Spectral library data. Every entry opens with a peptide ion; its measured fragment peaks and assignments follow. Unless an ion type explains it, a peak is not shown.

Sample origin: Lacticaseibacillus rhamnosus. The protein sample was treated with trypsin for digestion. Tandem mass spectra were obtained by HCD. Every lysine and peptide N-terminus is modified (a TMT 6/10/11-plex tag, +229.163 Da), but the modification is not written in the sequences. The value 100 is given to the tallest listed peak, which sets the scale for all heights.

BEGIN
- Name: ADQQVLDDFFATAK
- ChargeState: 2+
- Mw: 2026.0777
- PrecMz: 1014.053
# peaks
230.171 | 70 tag ion
301.207 | 27 b1
376.277 | 68 y1
416.234 | 100 b2
447.312 | 54 y2
491.215 | 39 internal LDDF
544.295 | 20 b3
548.359 | 61 y3
619.395 | 37 y4
672.353 | 77 b4
743.427 | 15 a5
771.420 | 45 b5
884.503 | 36 b6
913.536 | 44 y6
999.528 | 56 b7
1005.540 | 58 precursor-NH3(2+)
1028.560 | 61 y7
1097.543 | 15 b8-NH3
1114.557 | 51 b8
1143.594 | 34 y8
1256.674 | 30 y9
1261.624 | 21 b9
1355.732 | 17 y10
1479.737 | 17 b11
END
Confidence: near certain

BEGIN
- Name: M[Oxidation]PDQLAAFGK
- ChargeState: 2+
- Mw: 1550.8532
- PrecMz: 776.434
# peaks
230.170 | 16 tag ion
376.276 | 5 y1
377.206 | 10 b1
433.298 | 6 y2
525.288 | 9 b3-CH4SO
580.367 | 5 y3
589.284 | 3 b3
651.403 | 6 y4
653.345 | 2 b4-CH4SO
722.441 | 7 y5
744.435 | 91 precursor-CH4SO(2+)
744.937 | 100 precursor-CH4SO(2+) M+1
766.432 | 3 b5-CH4SO
835.524 | 3 y6
908.504 | 3 b7-CH4SO
946.561 | 2 y7-NH3
963.582 | 7 y7
1175.663 | 11 y9
END
Confidence: near certain

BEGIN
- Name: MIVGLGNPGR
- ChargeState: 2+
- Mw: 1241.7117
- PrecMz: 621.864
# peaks
175.119 | 80 y1
230.170 | 100 tag ion
250.631 | 25 y5(2+)
312.166 | 60 y3-NH3
329.193 | 23 y3
333.216 | 24 a1
361.211 | 58 b1
474.296 | 49 b2
573.362 | 21 b3
630.384 | 40 b4
670.363 | 34 y7
769.429 | 50 y8
800.490 | 26 b6
882.515 | 46 y9
886.540 | 23 a7
914.530 | 60 b7
END
Confidence: near certain

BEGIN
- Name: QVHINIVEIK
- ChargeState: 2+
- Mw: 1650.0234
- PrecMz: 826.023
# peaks
230.171 | 75 tag ion
358.228 | 100 b1
376.275 | 59 y1
457.297 | 70 b2
489.360 | 45 y2
594.355 | 53 b3
717.470 | 35 y4
944.596 | 54 y6
1293.804 | 38 y9
END
Confidence: near certain